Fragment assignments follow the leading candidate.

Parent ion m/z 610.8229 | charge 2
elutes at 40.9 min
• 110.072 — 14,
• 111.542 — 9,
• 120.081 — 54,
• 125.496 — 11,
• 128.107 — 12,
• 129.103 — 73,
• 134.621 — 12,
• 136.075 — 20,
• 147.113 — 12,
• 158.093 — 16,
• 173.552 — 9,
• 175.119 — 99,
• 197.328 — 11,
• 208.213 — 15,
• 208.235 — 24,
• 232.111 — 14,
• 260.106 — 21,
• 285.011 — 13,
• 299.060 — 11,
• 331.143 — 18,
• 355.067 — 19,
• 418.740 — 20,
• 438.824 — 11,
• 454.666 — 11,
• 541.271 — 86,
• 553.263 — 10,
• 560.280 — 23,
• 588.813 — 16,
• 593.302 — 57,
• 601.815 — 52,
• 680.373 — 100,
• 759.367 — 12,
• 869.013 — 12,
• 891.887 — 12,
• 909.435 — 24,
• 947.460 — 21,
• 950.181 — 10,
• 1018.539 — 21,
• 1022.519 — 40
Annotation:
m/z 680.373: y6
m/z 175.119: y1
m/z 541.271: b4
m/z 120.081: F immonium
m/z 601.815: p-H2O^2
m/z 1022.519: y9
m/z 909.435: y8
m/z 947.460: b8
m/z 158.093: y1-NH3
m/z 759.367: b6
Candidate: [Acetyl]-RLNDFASTVR, highly likely, 85%
Modified residues: acetylation on the N-terminus | Precursor mass error: +0.3 ppm | Protein's organism: Homo sapiens | Measured neutral mass: 1219.631 Da | Stretches of unproven order: N3-D4, F5-A6, S7-T8

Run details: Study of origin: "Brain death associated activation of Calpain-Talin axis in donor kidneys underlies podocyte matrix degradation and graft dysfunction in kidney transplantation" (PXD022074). The sample was prepared from Homo sapiens. The sample: run type: fraction series; material: kidney cortex biopsy, pooled; fraction: gel slice 23. Digestion of the proteins employed trypsin. Instrument used: Q Exactive HF.